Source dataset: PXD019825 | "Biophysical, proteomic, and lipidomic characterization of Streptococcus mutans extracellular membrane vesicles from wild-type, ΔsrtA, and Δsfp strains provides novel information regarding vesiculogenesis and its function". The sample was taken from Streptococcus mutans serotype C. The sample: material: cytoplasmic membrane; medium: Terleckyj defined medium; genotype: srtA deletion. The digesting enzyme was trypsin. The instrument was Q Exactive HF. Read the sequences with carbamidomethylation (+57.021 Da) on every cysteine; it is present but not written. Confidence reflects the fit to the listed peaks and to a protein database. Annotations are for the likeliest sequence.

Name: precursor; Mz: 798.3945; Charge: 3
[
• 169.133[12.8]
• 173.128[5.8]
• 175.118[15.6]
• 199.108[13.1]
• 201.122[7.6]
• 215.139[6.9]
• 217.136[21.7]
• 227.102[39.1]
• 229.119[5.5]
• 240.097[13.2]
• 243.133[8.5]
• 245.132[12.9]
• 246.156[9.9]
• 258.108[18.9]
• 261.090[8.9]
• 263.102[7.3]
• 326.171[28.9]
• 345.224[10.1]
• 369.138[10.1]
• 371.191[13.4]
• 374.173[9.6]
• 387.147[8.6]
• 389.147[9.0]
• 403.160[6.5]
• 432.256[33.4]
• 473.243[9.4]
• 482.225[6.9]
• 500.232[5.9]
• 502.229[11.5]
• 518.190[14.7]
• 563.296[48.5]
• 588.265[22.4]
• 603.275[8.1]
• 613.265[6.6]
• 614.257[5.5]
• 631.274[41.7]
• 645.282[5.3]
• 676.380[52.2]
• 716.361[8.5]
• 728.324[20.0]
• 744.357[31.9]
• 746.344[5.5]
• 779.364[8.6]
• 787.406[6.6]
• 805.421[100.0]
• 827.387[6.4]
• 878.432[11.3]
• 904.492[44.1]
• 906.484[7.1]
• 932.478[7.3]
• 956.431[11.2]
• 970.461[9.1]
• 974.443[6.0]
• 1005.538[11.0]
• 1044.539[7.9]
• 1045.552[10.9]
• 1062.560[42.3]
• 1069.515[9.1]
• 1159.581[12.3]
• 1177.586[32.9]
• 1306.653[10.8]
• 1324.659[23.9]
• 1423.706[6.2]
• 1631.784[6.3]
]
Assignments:
- 175.118: y1
- 246.156: y2
- 345.224: y3
- 432.256: y4
- 563.296: y5
- 676.380: y6
- 805.421: y7
- 904.492: y8
- 1005.538: y9
- 1062.560: y10
- 1177.586: y11
- 1324.659: y12
- 245.132: b2
- 374.173: b3
- 502.229: b4
- 631.274: b5
- 744.357: b6
- 970.461: b8
- 1069.515: b9
- 787.406: y7-H2O
- 1159.581: y11-H2O
- 1306.653: y12-H2O
- 613.265: b5-H2O
- 217.136: a2
- 603.275: a5
- 716.361: a6
- 173.128: internal TV-CO
- 199.108: internal PE-CO
- 201.122: internal TV
- 215.139: internal EI-CO
- 227.102: internal PE
- 229.119: internal EV
- 240.097: internal EQ-H2O
- 243.133: internal EI
- 258.108: internal EQ
- 261.090: internal ME
- 263.102: internal FD
- 326.171: internal PEV
- 369.138: internal EQE-H2O
- 371.191: internal QEI
- 387.147: internal EQE
- 389.147: internal MEQ
- 473.243: internal VEIM
- 500.232: internal EQEI
- 518.190: internal MEQE
- 588.265: internal PEVFD
- 645.282: internal PEVFDG
Best candidate: IMEQEIPEVFDGTVEIMSVAR
Reliability: very high, 99%
Mods: none
Theoretical neutral mass: 2392.1654 Da
Intensity explained: 86%
Bonds covered: 18 of 20
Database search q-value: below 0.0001
Source protein: Transcription termination/antitermination protein NusA (nusA, A0AAX1K075)
Species: Streptococcus mutans
Order taken from the database: I1-M2, P7-E8